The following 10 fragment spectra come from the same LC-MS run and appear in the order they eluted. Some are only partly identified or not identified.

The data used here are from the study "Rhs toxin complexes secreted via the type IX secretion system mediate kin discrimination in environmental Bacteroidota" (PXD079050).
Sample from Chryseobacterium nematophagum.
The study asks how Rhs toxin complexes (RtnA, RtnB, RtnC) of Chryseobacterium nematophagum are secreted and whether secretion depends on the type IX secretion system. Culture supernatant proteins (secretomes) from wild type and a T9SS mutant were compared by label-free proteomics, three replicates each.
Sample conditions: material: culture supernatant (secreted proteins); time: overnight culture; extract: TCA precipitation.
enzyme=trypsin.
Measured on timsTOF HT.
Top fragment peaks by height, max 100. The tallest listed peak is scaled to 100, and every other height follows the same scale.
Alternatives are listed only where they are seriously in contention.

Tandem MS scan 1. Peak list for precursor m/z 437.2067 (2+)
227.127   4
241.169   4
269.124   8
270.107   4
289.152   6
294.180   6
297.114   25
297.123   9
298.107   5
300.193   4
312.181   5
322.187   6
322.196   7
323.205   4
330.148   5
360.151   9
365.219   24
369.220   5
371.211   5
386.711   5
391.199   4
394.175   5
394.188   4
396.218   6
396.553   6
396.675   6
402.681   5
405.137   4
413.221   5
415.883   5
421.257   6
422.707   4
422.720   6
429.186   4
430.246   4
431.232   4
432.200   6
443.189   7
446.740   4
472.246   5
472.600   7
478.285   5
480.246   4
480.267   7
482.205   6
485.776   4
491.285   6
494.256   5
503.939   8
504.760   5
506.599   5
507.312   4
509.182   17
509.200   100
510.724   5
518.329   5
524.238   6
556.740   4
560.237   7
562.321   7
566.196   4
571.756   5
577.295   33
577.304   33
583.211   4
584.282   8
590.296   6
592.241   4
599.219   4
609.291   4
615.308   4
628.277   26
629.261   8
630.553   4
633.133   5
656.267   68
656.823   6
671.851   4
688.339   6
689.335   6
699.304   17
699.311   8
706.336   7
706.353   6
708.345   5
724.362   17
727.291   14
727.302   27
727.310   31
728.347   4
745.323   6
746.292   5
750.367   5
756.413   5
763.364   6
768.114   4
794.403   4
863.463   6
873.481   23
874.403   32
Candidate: no confident match
Measured neutral mass: 872.399 Da

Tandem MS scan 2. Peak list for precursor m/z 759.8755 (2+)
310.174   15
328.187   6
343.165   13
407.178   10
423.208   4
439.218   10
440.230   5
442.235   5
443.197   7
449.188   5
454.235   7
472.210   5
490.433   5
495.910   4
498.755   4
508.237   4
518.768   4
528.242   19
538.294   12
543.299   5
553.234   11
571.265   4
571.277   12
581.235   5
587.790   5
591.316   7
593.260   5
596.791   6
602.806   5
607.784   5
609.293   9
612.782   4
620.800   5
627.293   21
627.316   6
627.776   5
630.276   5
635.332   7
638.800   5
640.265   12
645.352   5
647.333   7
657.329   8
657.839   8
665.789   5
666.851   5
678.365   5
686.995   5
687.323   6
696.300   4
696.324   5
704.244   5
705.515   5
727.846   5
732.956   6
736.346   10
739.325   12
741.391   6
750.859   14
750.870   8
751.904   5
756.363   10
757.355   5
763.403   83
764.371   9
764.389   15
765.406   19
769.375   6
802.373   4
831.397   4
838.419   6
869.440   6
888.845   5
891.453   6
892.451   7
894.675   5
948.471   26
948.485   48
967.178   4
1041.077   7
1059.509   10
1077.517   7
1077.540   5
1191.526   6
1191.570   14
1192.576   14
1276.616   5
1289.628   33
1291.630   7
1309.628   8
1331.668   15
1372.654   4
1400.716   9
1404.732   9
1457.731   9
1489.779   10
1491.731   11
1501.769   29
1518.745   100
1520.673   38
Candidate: VEVNQ(deam)GQPQVEYK
Match confidence: 0.95
Backbone bonds with an ion: 9 of 12 | Species: Chryseobacterium nematophagum | Measured neutral mass: 1517.736 Da | Order not shown by the fragments: V1-V3, P8-Q9
Annotated peaks: p at 1518.745 | y6 at 763.403 | y8 at 948.485 | y2 at 310.174 | b11-NH3 at 1192.576 | y10 at 1191.570 | int(EVN) at 343.165 | b7-NH3 at 739.325 | y4 at 538.294 | b5 at 571.277 | b7 at 756.363 | y3 at 439.218 | y9-H2O at 1059.509 | p-H2O 2+ at 750.870 | y9 at 1077.517 | int(PQVE) at 454.235 | y7 isotope at 892.451 | y7 at 891.453 | b3 at 328.187 | b4 at 442.235 | int(EVNQ(deam)) at 472.210 | b12 at 1372.654

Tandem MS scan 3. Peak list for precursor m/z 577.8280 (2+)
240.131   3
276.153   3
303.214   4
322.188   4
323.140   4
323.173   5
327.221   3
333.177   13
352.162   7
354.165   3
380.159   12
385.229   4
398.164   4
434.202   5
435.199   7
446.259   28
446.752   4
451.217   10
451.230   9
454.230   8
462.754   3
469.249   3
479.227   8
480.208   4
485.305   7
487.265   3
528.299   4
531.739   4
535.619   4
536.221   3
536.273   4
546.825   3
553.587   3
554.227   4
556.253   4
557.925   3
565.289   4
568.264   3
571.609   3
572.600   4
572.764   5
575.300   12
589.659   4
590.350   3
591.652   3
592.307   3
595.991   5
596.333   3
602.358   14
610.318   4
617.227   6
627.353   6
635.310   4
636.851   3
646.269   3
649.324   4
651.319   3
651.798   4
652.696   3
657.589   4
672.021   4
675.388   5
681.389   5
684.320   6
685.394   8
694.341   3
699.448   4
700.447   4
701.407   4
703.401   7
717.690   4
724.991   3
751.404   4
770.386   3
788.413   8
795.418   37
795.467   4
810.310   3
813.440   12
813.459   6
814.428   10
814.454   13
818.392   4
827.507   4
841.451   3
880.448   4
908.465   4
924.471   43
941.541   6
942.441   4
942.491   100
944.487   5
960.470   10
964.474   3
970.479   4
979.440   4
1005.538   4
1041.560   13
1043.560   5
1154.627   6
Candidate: LVE(-h2o)QTGVIGEK
Match confidence: 0.80
Close rivals: LVEQT(-h2o)GVIGEK 0.05
Species: Chryseobacterium nematophagum | Measured neutral mass: 1153.641 Da
Annotated peaks for the first candidate: y9 at 942.491 | y9-H2O at 924.471 | y4 at 446.259 | y6 at 602.358 | y10 at 1041.560 | y3 at 333.177 | y8-H2O at 813.440 | y8-NH3 at 814.428 | y7-H2O at 685.394 | y7 at 703.401 | b5-NH3 at 536.273 | b6 at 610.318 | y5-NH3 at 528.299 | b6-H2O at 592.307 | y2 at 276.153

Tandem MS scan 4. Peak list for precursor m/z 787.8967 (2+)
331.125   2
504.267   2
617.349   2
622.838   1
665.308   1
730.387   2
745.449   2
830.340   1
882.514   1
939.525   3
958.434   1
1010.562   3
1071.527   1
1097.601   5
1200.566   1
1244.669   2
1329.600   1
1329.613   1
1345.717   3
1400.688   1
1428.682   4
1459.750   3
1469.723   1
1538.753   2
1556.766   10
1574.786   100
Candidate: DNTFSAGHKIEEVK
Match confidence: 0.99
Backbone bonds with an ion: 13 of 13 | Species: Chryseobacterium nematophagum | Measured neutral mass: 1573.779 Da | Order not shown by the fragments: none
Annotated peaks: p at 1574.786 | y10 at 1097.601 | b13 at 1428.682 | y12 at 1345.717 | y13 at 1459.750 | y8 at 939.525 | y9 at 1010.562 | y11 at 1244.669 | y6 at 745.449 | y5 at 617.349 | y13 2+ at 730.387 | b3 at 331.125 | y4 at 504.267 | a13 at 1400.688 | b12 2+ at 665.308 | b11 at 1200.566 | y11 2+ at 622.838 | b8 at 830.340 | y7 at 882.514 | b12 at 1329.613 | b10 at 1071.527 | b9 at 958.434

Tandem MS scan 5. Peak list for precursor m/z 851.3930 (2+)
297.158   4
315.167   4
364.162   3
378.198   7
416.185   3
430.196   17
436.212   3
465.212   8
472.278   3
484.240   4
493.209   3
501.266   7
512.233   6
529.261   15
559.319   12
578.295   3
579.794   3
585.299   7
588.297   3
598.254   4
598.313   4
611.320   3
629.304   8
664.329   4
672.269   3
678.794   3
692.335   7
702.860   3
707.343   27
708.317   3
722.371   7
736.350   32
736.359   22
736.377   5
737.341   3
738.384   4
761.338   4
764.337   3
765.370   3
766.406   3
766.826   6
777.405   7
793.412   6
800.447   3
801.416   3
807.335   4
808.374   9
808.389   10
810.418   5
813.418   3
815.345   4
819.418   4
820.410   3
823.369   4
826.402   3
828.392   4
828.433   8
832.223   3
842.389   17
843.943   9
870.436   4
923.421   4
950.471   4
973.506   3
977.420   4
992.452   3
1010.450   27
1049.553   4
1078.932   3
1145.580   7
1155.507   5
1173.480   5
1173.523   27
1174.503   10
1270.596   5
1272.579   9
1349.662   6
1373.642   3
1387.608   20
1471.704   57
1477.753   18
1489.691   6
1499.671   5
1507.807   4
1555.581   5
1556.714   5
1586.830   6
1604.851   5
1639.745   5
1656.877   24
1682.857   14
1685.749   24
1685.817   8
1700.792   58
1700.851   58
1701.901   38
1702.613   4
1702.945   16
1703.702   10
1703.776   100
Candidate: NSIDVYSN(deam)TPMTGSSK
Match confidence: 0.99
Backbone bonds with an ion: 8 of 15 | Measured neutral mass: 1700.771 Da | Order not shown by the fragments: N1-I3, P10-T12, G13-K16
Annotated peaks: y11 at 1173.523 | y7 at 707.343 | y10 at 1010.450 | y13 at 1387.608 | p-H2O 2+ at 842.389 | b4 at 430.196 | b5 at 529.261 | y8 at 808.389 | y12 at 1272.579 | y4 at 378.198 | b6 at 692.335 | a5 at 501.266 | b5-NH3 at 512.233 | y11-H2O at 1155.507 | a6 at 664.329 | b7-H2O at 761.338 | y9 at 923.421 | b3 at 315.167 | b9-H2O at 977.420 | b3-H2O at 297.158 | y10-H2O at 992.452

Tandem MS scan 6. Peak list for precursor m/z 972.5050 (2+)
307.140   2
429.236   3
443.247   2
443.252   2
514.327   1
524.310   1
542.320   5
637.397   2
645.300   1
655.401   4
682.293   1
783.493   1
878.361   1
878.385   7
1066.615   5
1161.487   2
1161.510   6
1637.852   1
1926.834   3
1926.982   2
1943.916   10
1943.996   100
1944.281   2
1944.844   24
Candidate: VSQ(deam)LLIKPADPNC(cam)TVC(cam)K
Match confidence: 0.85
Backbone bonds with an ion: 6 of 16 | Species: Chryseobacterium nematophagum | Measured neutral mass: 1942.995 Da | Order not shown by the fragments: V1-L4, P8-D10, P11-V15, C16-K17
Annotated peaks: p at 1943.996 | y7 at 878.385 | y10 at 1161.510 | b10 at 1066.615 | b5 at 542.320 | b6 at 655.401 | b4 at 429.236 | b6-H2O at 637.397 | y2 at 307.140 | int(SQ(deam)LL) at 443.252 | a5 at 514.327 | b7 at 783.493 | b5-H2O at 524.310 | b15 at 1637.852 | y11 2+ at 645.300

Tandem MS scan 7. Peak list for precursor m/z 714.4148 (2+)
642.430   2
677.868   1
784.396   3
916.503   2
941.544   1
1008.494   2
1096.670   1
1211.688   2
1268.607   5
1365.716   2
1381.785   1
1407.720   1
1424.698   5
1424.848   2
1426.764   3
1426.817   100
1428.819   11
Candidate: LRLEPGLQFAQR
Match confidence: 0.60
Measured neutral mass: 1426.815 Da
Annotated peaks: y8 at 916.503

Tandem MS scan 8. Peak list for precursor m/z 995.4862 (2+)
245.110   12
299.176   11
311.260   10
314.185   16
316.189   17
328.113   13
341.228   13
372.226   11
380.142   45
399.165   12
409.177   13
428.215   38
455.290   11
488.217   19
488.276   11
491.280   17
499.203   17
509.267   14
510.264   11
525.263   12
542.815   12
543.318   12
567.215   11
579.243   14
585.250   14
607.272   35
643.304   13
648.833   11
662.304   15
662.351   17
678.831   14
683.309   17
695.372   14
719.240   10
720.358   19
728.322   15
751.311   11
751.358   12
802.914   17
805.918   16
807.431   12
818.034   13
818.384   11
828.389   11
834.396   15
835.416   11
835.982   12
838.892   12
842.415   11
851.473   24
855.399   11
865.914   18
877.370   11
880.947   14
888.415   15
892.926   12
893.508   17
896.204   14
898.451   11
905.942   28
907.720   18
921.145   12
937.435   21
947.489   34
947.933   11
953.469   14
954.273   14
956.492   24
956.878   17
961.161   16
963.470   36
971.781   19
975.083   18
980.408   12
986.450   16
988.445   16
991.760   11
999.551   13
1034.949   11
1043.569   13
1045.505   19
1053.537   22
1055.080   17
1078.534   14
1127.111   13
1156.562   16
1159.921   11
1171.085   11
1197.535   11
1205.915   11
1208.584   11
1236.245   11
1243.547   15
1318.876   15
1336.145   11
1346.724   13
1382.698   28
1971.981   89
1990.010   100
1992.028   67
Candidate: no peptide assigned
Measured neutral mass: 1988.958 Da

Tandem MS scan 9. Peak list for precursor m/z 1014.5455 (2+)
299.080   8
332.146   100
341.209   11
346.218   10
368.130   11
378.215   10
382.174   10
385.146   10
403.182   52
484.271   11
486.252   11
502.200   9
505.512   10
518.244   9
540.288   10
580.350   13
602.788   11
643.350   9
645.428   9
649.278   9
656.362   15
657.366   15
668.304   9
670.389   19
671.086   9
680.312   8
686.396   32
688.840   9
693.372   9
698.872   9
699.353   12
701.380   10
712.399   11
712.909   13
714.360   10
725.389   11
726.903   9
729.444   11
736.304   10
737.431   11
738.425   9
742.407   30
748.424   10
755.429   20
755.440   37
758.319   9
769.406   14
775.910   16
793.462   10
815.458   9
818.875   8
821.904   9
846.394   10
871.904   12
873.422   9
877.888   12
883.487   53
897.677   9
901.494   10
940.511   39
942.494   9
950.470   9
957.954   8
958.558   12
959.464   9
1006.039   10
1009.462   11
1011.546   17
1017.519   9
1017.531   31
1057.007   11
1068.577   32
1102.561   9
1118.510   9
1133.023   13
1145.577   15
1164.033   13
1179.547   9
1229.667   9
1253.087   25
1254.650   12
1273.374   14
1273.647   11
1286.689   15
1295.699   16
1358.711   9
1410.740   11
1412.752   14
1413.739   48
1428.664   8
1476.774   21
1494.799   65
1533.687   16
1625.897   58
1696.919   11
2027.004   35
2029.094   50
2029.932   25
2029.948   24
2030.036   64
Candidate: AAGLVETLQGAGPFTVLAPTD
Match confidence: 0.90
Backbone bonds with an ion: 8 of 20 | Measured neutral mass: 2027.076 Da | Order not shown by the fragments: A1-L8, P13-T15, V16-L17, P19-D21
Annotated peaks: y3 at 332.146 | b16-H2O at 1494.799 | b17 at 1625.897 | b9 at 883.487 | y4 at 403.182 | b15 at 1413.739 | b10 at 940.511 | b12 at 1068.577 | y10 at 1017.531 | b8 at 755.429 | b11 at 1011.546 | y12 at 1145.577 | b18 at 1696.919 | b8-H2O at 737.431 | y13 at 1273.647 | p-NH3 2+ at 1006.039 | y9-H2O at 942.494

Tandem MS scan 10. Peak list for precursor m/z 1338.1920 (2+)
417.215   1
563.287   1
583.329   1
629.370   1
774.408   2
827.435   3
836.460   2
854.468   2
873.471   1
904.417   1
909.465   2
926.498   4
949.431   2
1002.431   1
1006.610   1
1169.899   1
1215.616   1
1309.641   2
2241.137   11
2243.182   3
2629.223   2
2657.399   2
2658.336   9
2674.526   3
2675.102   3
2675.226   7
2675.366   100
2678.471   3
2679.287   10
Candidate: LSSFPQ(deam)IVDNIGLVELDC(cam)LNATGAK
Match confidence: 0.55
Measured neutral mass: 2674.369 Da
Annotated peaks: p at 2675.366 | y21 at 2241.137 | y9 at 949.431 | b7 at 774.408 | b4-H2O at 417.215 | b11 at 1215.616 | b8 at 873.471